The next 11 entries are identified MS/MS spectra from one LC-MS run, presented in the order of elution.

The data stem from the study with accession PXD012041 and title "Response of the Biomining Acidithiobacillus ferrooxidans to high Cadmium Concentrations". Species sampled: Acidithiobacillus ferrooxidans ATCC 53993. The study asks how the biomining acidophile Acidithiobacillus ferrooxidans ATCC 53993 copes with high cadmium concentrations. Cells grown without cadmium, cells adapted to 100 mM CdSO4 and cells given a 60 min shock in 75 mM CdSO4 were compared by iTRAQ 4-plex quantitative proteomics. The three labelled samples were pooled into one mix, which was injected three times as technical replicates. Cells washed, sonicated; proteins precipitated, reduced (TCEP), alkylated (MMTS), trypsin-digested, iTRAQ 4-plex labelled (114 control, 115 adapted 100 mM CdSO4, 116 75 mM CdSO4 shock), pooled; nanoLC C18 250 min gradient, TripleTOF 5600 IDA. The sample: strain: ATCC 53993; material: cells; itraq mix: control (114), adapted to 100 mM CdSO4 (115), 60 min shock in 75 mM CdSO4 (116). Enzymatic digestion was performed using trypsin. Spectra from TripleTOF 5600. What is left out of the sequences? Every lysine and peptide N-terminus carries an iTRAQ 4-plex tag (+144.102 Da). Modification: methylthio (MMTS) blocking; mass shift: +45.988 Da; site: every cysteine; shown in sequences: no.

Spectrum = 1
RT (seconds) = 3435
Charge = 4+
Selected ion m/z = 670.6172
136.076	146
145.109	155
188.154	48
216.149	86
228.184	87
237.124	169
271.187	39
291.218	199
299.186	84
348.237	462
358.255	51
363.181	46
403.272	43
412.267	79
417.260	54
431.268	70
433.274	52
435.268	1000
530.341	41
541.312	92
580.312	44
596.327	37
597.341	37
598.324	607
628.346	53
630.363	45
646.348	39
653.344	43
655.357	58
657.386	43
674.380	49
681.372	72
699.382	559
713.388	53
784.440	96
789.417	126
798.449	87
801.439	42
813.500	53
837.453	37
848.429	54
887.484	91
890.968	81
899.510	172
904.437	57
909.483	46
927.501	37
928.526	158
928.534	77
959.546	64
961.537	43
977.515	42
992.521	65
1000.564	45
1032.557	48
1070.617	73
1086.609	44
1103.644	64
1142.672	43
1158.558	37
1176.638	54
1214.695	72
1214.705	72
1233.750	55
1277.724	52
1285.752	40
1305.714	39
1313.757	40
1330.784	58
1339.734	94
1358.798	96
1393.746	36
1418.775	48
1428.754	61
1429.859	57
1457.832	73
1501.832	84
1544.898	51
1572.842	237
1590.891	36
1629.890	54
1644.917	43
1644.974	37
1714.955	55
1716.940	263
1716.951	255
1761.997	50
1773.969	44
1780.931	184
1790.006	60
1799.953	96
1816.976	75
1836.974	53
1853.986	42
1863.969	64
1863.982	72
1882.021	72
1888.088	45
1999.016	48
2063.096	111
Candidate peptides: {"AM[Oxidation]LEKDTGKVSGDTVTYSGK": "99%"}
Modified residues: oxidation on M2
Molecular formula: C104[13C]12H195N27[15N]4O38S
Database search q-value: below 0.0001
Protein: Rusticyanin (rus, B7JAQ0)
Residues: 49-68
Organism: Acidithiobacillus ferrooxidans
Order not shown by the fragments: L3-D6, T7-V10, S11-D13
Annotation:
435.268,y3
598.324,y4
699.382,y5
348.237,y2
1716.951,b13-CH4SO
291.218,y1
1780.931,b13
899.510,y7
145.109,tag ion
136.076,Y immonium
1358.798,b9-CH4SO
541.312,b4-CH4SO
798.449,y6
216.149,b1
299.186,b2-CH4SO
890.968,b13 2+
412.267,b3-CH4SO
928.534,b6-CH4SO
681.372,y5-H2O
1882.021,b14
1863.982,b14-H2O
992.521,b6
417.260,y3-H2O
1544.898,b11-CH4SO
1032.557,b16-H2O 2+
188.154,a1
363.181,b2
580.312,y4-H2O
1086.609,b8-CH4SO
530.341,int TGKV
1158.558,y10
1590.891,b11-H2O

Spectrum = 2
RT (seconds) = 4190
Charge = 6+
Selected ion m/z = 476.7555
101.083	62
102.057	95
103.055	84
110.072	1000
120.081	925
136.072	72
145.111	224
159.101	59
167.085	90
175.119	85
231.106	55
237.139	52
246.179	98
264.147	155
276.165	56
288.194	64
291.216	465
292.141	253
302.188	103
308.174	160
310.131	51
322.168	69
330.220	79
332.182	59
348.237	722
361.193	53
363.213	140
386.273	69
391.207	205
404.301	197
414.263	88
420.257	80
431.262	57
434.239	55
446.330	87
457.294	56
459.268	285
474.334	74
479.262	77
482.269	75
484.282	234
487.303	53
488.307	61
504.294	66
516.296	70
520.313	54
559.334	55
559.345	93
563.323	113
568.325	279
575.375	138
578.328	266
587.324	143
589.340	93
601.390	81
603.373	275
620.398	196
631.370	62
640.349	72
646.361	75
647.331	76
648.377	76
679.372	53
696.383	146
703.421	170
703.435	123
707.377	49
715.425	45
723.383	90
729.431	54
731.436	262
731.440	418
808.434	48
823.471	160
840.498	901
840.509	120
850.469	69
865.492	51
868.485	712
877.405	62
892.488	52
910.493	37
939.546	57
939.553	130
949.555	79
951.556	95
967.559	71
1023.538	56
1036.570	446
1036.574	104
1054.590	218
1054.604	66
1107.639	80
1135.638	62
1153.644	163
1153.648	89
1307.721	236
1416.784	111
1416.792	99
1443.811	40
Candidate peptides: {"GKEQHVSVPGHVIEEDTFTEGK": "99%"}
Modified residues: only the fixed ones
Molecular formula: C117[13C]9H199N32[15N]3O40
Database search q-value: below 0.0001
Protein: Glutamine synthetase (glnA, P07804)
Residues: 29-50
Organism: Acidithiobacillus ferrooxidans
Order not shown by the fragments: G1-K2, P9-G10, V12-F18, T19-E20
Annotation:
110.072,H immonium
120.081,F immonium
840.498,a5
348.237,y2
868.485,b5
291.216,y1
459.268,y3-H2O
568.325,b8-H2O 2+
603.373,b3
578.328,y4
731.436,b4
292.141,int PGH
1307.721,b10
484.282,b6 2+
145.111,tag ion
1054.590,b7
391.207,int VPGH
575.375,a3
703.435,a4
1036.574,b7-H2O
302.188,b3 2+
102.057,E immonium
1153.648,b8
446.330,a2
949.555,b6-H2O
479.262,int HVIE
482.269,b11 3+
474.334,b2
967.559,b6
850.469,b5-H2O
504.294,int PGHVI
1135.638,b8-H2O
457.294,b2-NH3
707.377,y5-H2O
808.434,y6-H2O

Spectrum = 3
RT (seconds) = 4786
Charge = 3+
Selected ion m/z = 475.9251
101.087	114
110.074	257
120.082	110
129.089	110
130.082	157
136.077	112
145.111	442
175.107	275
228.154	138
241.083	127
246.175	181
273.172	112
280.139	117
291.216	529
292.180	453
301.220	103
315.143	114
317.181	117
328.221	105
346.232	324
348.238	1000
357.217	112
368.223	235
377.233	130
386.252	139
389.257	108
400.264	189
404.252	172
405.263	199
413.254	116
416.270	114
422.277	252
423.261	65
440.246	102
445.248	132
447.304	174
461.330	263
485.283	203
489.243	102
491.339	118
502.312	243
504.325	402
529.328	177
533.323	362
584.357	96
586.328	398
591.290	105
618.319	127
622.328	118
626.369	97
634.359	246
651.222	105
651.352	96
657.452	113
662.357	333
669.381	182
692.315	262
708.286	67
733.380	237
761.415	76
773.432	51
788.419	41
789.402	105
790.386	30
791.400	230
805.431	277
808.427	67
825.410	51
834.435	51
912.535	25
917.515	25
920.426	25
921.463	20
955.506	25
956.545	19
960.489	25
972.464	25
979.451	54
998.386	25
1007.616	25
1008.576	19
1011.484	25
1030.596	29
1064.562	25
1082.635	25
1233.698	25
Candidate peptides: {"FLQEEMGVGK": "99%"}
Modified residues: only the fixed ones
Molecular formula: C58[13C]6H104N14[15N]2O18S
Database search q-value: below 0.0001
Protein: Isocitrate dehydrogenase [NADP] (DN052_06110, A0A2W1KUY0)
Residues: 177-186
Organism: Acidithiobacillus ferrooxidans
Order not shown by the fragments: none
Annotation:
348.238,y2
291.216,y1
292.180,b1
145.111,tag ion
504.325,y4
533.323,b3
662.357,b4
791.400,b5
405.263,b2
447.304,y3
120.082,F immonium
979.451,b7

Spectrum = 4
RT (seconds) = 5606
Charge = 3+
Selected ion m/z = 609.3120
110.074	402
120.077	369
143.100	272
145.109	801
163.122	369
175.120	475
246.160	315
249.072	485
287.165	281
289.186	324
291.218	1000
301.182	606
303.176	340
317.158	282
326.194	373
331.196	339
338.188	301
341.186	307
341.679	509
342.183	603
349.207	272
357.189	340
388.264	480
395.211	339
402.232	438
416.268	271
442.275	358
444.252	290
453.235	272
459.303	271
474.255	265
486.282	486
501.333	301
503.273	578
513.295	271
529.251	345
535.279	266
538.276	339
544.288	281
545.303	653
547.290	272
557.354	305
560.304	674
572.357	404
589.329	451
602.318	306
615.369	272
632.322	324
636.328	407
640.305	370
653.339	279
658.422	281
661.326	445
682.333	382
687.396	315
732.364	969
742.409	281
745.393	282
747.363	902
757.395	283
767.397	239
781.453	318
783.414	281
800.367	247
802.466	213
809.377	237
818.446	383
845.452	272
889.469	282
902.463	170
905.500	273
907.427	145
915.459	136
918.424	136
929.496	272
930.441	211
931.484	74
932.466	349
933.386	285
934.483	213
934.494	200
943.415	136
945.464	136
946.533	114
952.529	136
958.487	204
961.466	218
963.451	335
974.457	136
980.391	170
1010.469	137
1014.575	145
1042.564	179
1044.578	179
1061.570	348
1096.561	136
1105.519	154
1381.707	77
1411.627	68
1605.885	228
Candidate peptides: {"SALESDFSLATGEAQR": "99%"}
Modified residues: only the fixed ones
Molecular formula: C74[13C]3H124N21[15N]O29
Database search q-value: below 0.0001
Protein: histidine kinase (DN052_11055, A0A2W1K2X7)
Residues: 135-150
Organism: Acidithiobacillus ferrooxidans
Order not shown by the fragments: S1-A2, S5-D6, T11-Q15
Annotation:
732.364,y7
747.363,b6
145.109,tag ion
545.303,b4
388.264,a3
175.120,y1
661.326,y6
932.466,y9
303.176,b2
357.189,y3-NH3
963.451,b8-H2O
845.452,y8
416.268,b3
915.459,y9-NH3

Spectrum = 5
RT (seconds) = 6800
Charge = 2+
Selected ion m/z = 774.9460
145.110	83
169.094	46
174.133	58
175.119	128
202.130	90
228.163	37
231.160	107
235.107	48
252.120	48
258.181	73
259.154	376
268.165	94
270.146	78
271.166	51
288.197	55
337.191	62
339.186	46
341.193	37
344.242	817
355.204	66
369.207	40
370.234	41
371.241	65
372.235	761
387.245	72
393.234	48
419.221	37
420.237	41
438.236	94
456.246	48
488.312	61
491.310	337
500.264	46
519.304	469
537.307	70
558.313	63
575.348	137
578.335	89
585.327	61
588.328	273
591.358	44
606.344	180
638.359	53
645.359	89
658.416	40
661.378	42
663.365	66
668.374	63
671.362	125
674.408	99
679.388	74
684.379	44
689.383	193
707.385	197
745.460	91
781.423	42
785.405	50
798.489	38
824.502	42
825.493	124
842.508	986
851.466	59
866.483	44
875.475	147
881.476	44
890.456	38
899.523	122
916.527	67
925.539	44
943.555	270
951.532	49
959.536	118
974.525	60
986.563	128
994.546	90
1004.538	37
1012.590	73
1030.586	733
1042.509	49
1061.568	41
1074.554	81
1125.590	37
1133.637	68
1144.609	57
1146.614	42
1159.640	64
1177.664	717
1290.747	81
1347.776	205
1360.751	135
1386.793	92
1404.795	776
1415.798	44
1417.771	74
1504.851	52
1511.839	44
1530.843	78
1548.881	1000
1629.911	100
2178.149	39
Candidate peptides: {"GGLFSTPAVSTVIR": "99%"}
Modified residues: only the fixed ones
Molecular formula: C67[13C]3H117N18[15N]O20
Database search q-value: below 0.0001
Order not shown by the fragments: T11-V12
Annotation:
1548.881,p
842.508,y8
344.242,a3
372.235,b3
1030.586,y10
1177.664,y11
519.304,b4
259.154,b2
491.310,a4
588.328,b5-H2O
943.555,y9
1347.776,y13
707.385,b6
689.383,b6-H2O
606.344,b5
875.475,b8
575.348,y5
175.119,y1
825.493,y8-NH3
231.160,a2
674.408,y6
268.165,int PAV
745.460,y7
202.130,b1
145.110,tag ion
1290.747,y12
270.146,int TPA
679.388,a6
1012.590,y10-H2O
1159.640,y11-H2O
488.312,y4
974.525,b9
174.133,a1
1144.609,b11-H2O
288.197,y2
235.107,int FS
456.246,int PAVST
925.539,y9-H2O
824.502,y8-H2O
1061.568,b10

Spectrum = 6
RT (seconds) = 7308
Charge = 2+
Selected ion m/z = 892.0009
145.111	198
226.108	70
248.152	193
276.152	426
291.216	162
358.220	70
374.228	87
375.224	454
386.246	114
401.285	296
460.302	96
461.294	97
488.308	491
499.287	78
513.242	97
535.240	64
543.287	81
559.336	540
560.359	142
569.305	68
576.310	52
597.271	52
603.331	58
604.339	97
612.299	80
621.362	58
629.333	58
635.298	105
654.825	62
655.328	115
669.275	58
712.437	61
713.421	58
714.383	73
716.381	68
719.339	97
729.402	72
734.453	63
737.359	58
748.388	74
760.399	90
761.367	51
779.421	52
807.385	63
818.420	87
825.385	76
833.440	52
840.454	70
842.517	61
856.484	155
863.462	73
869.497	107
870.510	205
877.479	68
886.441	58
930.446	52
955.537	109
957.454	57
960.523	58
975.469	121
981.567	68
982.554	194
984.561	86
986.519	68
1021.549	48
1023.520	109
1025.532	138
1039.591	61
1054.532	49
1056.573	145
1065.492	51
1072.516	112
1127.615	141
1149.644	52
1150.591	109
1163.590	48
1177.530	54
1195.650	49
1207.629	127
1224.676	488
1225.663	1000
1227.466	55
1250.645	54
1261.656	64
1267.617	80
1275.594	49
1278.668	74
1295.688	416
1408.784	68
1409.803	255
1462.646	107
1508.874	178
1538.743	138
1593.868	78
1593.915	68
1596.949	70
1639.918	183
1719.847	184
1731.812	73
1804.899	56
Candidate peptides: {"MVLAPAAEGSPVDIIR": "99%"}
Modified residues: only the fixed ones
Molecular formula: C76[13C]3H135N20[15N]O23S
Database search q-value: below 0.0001
Order not shown by the fragments: A7-E8, G9-S10, P11-D13, I14-R16
Annotation:
559.336,b4
488.308,b3
1224.676,y12
375.224,b2
276.152,b1
1295.688,y13
401.285,y3
145.111,tag ion
248.152,a1
856.484,y8
1056.573,y10
1127.615,y11
1207.629,y12-NH3
1150.591,b11-H2O
460.302,a3
499.287,y4-NH3
1278.668,y13-NH3
1408.784,y14
712.437,y6

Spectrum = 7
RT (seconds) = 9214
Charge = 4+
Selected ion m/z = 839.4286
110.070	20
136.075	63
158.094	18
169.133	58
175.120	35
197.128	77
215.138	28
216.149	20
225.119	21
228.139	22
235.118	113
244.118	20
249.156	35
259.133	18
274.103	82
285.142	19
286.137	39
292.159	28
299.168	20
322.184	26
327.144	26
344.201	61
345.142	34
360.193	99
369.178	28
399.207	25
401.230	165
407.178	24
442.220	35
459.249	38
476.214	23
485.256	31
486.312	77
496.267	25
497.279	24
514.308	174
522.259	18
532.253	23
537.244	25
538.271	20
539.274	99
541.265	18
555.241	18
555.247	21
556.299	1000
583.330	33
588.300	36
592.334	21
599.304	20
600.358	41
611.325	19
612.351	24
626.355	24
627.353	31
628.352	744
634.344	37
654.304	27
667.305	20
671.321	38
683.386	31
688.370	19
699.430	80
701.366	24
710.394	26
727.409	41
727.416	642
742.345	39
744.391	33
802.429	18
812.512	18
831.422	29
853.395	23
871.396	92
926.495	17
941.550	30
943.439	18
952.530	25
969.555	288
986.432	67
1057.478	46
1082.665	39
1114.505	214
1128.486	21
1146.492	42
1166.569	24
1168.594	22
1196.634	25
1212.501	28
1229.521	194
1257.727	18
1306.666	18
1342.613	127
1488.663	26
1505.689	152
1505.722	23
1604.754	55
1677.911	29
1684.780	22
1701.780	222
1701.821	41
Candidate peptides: {"AQGLNVLELNATGDIPVYIDGADEADPHFR": "99%"}
Modified residues: only the fixed ones
Molecular formula: C145[13C]3H228N39[15N]O49
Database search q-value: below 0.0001
Protein: Ribose-5-phosphate isomerase A (rpiA, B5ENJ5)
Residues: 62-91
Organism: Acidithiobacillus ferrooxidans
Order not shown by the fragments: L7-E8, L9-I15, E24-A25
Annotation:
556.299,y4
628.352,b5
727.416,b6
969.555,b8
1701.780,y15
1114.505,y10
1229.521,y11
514.308,b4
401.230,b3
1505.689,y13
1342.613,y12
235.118,int PH
539.274,y4-NH3
360.193,int PVY
871.396,y7
274.103,int TGD
699.430,a6
197.128,int PV
986.432,y8
136.075,Y immonium
344.201,b2
169.133,int PV-CO
1604.754,y14
1057.478,y9
600.358,a5
459.249,y3
671.321,y5
588.300,int PVYID
175.120,y1
442.220,y3-NH3
345.142,int ATGD
941.550,a8
1212.501,y11-NH3
654.304,y5-NH3
1488.663,y13-NH3
710.394,b6-NH3
322.184,y2
952.530,b8-NH3
497.279,b4-NH3
853.395,y7-H2O
1684.780,y15-NH3
110.070,H immonium
216.149,b1
611.325,b5-NH3
158.094,y1-NH3

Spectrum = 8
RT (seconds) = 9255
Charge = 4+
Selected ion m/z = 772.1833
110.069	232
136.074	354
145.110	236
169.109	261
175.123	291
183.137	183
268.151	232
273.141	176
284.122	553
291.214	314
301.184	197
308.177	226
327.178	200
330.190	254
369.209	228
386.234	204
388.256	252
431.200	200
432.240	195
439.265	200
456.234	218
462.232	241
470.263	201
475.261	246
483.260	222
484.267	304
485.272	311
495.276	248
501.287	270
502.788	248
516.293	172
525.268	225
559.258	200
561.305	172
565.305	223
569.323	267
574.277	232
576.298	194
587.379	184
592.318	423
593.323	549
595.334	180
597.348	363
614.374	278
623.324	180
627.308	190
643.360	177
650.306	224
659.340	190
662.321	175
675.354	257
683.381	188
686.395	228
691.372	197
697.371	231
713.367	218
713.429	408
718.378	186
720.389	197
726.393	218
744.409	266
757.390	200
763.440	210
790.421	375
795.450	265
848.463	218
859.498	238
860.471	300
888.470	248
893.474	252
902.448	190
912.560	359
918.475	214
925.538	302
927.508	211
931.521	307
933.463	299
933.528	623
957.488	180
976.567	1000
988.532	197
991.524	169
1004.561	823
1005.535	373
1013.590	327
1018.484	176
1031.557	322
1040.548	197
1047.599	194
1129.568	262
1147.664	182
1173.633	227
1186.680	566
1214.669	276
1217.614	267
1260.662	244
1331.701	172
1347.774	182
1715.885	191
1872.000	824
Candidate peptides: {"AREIVYGAPLPADLQAEVLAGYAELRR": "90%"}
Modified residues: only the fixed ones
Molecular formula: C136[13C]3H225N38[15N]O40
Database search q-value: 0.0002
Protein: Phosphoenolpyruvate synthase (DN052_00360, A0A2W1KGQ2)
Residues: 87-113
Organism: Acidithiobacillus ferrooxidans
Order not shown by the fragments: A1-E3, Y6-G7, P9-L10, A12-E17, V18-R27
Annotation:
976.567,a8
1872.000,y17
1004.561,b8
933.528,b7
284.122,int PAD
592.318,y16 3+
713.429,b5
790.421,y6-NH3
597.348,b4-NH3
136.074,Y immonium
1031.557,y9-NH3
484.267,b3-NH3
614.374,b4
501.287,b3
502.788,b8 2+
145.110,tag ion
525.268,int PADLQ
918.475,y8-NH3
927.508,y17-H2O 2+
683.381,b12-NH3 2+
1147.664,y10
516.293,y9-NH3 2+

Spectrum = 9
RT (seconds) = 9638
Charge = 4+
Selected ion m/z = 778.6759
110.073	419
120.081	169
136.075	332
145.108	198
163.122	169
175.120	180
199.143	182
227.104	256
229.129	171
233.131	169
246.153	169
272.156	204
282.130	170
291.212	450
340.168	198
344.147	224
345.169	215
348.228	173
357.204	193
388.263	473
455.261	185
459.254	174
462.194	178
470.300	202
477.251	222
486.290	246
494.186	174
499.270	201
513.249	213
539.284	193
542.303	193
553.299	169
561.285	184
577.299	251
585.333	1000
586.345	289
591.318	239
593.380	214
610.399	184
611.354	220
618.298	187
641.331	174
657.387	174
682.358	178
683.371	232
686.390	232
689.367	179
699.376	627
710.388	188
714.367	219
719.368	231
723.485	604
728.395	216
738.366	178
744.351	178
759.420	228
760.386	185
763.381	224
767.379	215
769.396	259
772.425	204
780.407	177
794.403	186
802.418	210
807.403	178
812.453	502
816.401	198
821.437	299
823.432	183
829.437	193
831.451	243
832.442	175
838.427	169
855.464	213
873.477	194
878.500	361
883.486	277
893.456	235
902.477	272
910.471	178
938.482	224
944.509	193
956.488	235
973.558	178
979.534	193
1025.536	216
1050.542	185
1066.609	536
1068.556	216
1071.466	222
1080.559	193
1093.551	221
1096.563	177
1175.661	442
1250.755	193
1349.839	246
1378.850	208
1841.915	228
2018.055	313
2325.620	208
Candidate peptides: {"RPIVIPMDIVVHAIGM[Oxidation]DPNALNPEIAR": "90%"}
Modified residues: oxidation on M16
Molecular formula: C135[13C]3H231N38[15N]O38S2
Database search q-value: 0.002
Protein: CoB--CoM heterodisulfide reductase iron-sulfur subunit A family protein (DN052_09120, A0A2W1KMS7)
Residues: 258-284
Organism: Acidithiobacillus ferrooxidans
Order not shown by the fragments: R1-V4, P6-D8, I9-G15, M16-D17, P23-I25
Annotation:
585.333,y5
699.376,y6
723.485,b5
1066.609,b8
812.453,y7
110.073,H immonium
878.500,b15 2+
2018.055,b17
883.486,y8
593.380,b4-NH3
499.270,y9 2+
145.108,tag ion
539.284,y10-NH3 2+
979.534,y9-H2O
610.399,b4
175.120,y1
682.358,y6-NH3
229.129,y2-NH3
246.153,y2

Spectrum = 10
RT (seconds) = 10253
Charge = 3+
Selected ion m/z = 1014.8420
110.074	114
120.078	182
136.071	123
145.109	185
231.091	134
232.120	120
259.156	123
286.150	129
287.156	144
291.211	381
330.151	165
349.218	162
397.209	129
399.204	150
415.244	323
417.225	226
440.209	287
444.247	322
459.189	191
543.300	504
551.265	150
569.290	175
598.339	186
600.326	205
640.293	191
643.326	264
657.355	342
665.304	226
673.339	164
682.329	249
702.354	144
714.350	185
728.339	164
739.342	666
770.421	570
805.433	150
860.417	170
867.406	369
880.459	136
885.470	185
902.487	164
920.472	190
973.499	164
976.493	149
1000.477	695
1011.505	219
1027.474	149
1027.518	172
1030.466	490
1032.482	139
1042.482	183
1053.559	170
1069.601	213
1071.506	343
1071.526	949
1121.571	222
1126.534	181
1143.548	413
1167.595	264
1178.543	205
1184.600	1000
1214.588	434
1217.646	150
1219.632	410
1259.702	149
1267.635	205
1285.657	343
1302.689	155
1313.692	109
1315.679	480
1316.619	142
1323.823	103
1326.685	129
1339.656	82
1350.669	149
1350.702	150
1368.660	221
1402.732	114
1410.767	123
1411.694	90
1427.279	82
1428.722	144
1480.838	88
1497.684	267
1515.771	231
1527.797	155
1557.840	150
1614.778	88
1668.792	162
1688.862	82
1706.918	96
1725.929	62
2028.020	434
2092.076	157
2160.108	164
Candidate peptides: {"AAQQGGLDDALTTEVLTALYQGNQCK": "99%"}
Modified residues: only the fixed ones
Molecular formula: C123[13C]6H212N34[15N]2O44S2
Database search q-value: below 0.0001
Protein: Uncharacterized protein (DN052_14835, A0A2W1JZT8)
Residues: 30-55
Organism: Acidithiobacillus ferrooxidans
Order not shown by the fragments: A1-Q3, T13-E14, L16-T17, N23-Q24
Annotation:
1184.600,b11
1071.526,b10
1000.477,b9
739.342,y5
770.421,b7
543.300,b4
1030.466,y7
1214.588,y9
1143.548,y8
291.211,y1
867.406,y6
1285.657,b12
657.355,b6
415.244,b3
440.209,y2
1167.595,b11-NH3
682.329,y4
1515.771,b14
665.304,y4-NH3
600.326,b5
1267.635,b12-H2O
145.109,tag ion
885.470,b8
1126.534,y8-NH3
1527.797,y12
1428.722,y11
1411.694,y11-NH3
1614.778,b15

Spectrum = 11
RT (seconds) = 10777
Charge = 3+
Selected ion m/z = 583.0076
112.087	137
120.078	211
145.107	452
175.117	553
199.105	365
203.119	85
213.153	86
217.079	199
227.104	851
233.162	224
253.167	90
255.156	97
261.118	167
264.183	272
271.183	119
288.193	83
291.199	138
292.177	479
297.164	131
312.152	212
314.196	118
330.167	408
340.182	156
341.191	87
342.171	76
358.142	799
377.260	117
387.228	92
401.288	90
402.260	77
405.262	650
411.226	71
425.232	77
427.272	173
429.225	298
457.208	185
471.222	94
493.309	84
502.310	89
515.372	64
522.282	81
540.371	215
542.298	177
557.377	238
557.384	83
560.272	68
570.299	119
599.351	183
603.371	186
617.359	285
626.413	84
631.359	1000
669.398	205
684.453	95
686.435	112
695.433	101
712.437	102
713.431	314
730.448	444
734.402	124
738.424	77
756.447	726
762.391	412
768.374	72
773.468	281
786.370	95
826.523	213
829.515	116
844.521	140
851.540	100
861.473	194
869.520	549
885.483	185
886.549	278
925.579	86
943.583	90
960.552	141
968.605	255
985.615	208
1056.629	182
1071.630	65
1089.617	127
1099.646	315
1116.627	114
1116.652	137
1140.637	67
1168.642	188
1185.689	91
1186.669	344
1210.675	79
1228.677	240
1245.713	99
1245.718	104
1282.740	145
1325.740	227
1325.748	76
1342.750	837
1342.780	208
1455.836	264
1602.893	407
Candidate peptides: {"FLPEMVLSEILRR": "99%"}
Modified residues: only the fixed ones
Molecular formula: C77[13C]3H135N20[15N]O20S
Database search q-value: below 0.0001
Protein: Aspartate--tRNA(Asp/Asn) ligase (aspS, B5EJL3)
Residues: 373-385
Organism: Acidithiobacillus ferrooxidans
Order not shown by the fragments: I10-R12
Annotation:
631.359,b4
227.104,int PE
1342.750,y11
358.142,int PEM
756.447,y6-NH3
405.262,b2
175.117,y1
869.520,y7-NH3
292.177,b1
762.391,b5
330.167,int LSE
1099.646,y9-NH3
773.468,y6
886.549,y7
264.183,a1
1455.836,y12
968.605,y8-NH3
1228.677,y10-NH3
1325.740,y11-NH3
540.371,y4-NH3
120.078,F immonium
985.615,y8
669.398,y5-NH3
861.473,b6
457.208,int PEMV
427.272,y3-NH3
1116.652,y9
112.087,R-NH3 immonium
734.402,a5
570.299,int PEMVL
314.196,y2-NH3
377.260,a2
686.435,y5
1245.713,y10
387.228,y6 2+
502.310,b3
493.309,y8 2+
557.384,y4